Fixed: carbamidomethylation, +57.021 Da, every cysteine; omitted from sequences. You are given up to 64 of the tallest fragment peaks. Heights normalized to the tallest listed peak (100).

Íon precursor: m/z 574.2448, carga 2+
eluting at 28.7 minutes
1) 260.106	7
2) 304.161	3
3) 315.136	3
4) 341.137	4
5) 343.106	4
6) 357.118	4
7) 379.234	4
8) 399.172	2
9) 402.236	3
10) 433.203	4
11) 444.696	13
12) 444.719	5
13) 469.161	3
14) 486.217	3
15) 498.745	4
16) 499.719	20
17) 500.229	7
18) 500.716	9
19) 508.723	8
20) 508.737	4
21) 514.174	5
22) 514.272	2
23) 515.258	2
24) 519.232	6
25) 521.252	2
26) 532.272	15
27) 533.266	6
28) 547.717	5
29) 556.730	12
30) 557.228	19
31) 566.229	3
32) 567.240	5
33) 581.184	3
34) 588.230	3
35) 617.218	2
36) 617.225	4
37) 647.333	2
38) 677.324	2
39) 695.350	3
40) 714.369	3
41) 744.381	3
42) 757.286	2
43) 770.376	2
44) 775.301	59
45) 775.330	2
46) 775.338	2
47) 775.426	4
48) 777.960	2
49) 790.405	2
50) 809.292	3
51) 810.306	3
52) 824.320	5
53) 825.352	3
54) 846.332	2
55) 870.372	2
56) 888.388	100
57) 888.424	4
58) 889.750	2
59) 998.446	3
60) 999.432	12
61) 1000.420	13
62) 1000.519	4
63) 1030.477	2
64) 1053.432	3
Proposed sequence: MQLY[+79.9663]VEER - 99%
Molecular formula: C46H75N12O18PS; Calculated monoisotopic mass: 1146.4781 Da; Precursor error: -2.6 ppm; Backbone bonds with an ion: 6 of 7; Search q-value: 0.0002; Protein match: Mitotic spindle assembly checkpoint protein MAD2B (MAD2L2, Q9UI95); Protein's organism: Homo sapiens; Precursor neutral mass: 1146.475 Da; Order not fixed by the main ion series: E7-R8
Peaks accounted for:
- 260.11: b2
- 304.16: y2
- 343.11: internal Y[+79.9663]V
- 357.12: internal LY[+79.9663]
- 433.20: y3
- 444.70: y6^2
- 499.72: y7-H2O^2
- 508.72: y7^2
- 532.27: y4
- 757.29: y5-H2O
- 775.30: y5
- 870.37: y6-H2O
- 888.39: y6

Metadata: The biological material was derived from Homo sapiens. Conditions of this sample: strain: HEK293T; material: cell lysate; extract: TiO2 phosphopeptide enrichment. Protein cleavage by trypsin.